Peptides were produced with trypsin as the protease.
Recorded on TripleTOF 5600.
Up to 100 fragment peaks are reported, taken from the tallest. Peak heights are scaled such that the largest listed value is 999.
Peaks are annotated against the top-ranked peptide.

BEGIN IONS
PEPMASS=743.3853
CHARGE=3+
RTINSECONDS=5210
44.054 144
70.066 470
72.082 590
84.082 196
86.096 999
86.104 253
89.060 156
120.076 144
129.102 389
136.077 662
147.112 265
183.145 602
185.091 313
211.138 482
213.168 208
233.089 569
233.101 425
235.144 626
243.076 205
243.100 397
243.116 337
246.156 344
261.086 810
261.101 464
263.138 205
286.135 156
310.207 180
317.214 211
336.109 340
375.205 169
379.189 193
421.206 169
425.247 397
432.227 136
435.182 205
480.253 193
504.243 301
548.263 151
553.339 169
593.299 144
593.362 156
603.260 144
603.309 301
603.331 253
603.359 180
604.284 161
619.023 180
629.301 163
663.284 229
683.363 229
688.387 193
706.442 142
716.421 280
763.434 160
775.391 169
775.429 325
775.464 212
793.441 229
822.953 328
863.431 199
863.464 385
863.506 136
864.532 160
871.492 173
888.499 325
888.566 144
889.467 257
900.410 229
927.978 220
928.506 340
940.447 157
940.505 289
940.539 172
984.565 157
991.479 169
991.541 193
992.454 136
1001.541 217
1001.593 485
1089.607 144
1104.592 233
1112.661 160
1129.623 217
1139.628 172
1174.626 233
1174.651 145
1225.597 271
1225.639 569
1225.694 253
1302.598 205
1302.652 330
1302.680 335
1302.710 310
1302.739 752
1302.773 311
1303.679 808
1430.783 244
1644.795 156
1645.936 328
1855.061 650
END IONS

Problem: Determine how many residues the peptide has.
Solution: Peptide length = 19 residues.

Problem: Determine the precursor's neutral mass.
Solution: It is 2227.134 Da, since (m/z − 1.00728) × 3 gives that value.

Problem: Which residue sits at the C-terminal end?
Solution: R = arginine.

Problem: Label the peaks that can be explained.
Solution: 246.156 = y2, 375.205 = y3, 504.243 = y4, 603.309 = y5, 716.421 = y6, 863.464 = y7, 432.227 = y7^2+, 991.541 = y8, 1104.592 = y9, 603.331 = y10^2+, 1302.710 = y11, 1430.783 = y12, 822.953 = y14^2+, 1855.061 = y16, 619.023 = y16^3+, 984.565 = y17^2+, 261.086 = b2, 683.363 = b6, 243.076 = b2-H2O, 233.101 = a2, 425.247 = internal-PIVD, 553.339 = internal-PIVDK, 70.066 = immonium P, 72.082 = immonium V, 84.082 = immonium K-NH3, 86.096 = immonium L/I

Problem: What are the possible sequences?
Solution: EMLPIVDKPTIQFIVEEAR (confident)
Probable second peptide in the scan: VYGDLFSLLTTMK [z=2] - 147.112 = y1, 263.138 = b2, 435.182 = b4, 480.253 = y4, 793.441 = y7, 1225.639 = y11